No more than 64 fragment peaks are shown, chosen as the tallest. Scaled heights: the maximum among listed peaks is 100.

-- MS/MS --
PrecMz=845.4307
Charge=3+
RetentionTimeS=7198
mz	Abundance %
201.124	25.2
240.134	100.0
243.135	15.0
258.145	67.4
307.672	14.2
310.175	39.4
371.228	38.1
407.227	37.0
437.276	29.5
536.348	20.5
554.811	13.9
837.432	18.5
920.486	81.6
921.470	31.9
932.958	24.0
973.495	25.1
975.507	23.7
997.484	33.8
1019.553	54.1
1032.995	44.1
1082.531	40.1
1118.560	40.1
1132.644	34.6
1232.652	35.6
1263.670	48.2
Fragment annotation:
ion	m/z
y2	310.175
y3	407.227
y8	920.486
y9	1019.553
y10	1132.644
y11	1263.670
y17++	932.958
y18++	997.484
y19++	1032.995
y20++	1082.531
b3	258.145
b4	371.228
b3-H2O	240.134
internal SL	201.124
Proposed sequence: GSLIVAEGDTNDVMLVGAEQKPYK (prob. 90%)
Precursor error: -1.2 ppm | Matched intensity: 71% | Cleavages seen: 11 of 23 | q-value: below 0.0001 | Source protein: ResB-like domain-containing protein (aq_2082, O67856) | Position in protein: 256-279 | Precursor neutral mass: 2533.270 Da

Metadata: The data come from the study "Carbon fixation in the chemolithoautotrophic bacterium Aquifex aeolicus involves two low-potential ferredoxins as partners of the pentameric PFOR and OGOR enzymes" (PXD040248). Species of origin: Aquifex aeolicus. The sample: strain: VF5; material: cells; medium: SME mineral medium with thiosulfate under H2/CO2; time: late exponential phase; extract: total protein extract (5% SDS), S-Trap digestion. The proteins underwent trypsin digestion. Setup: Q Exactive, HCD.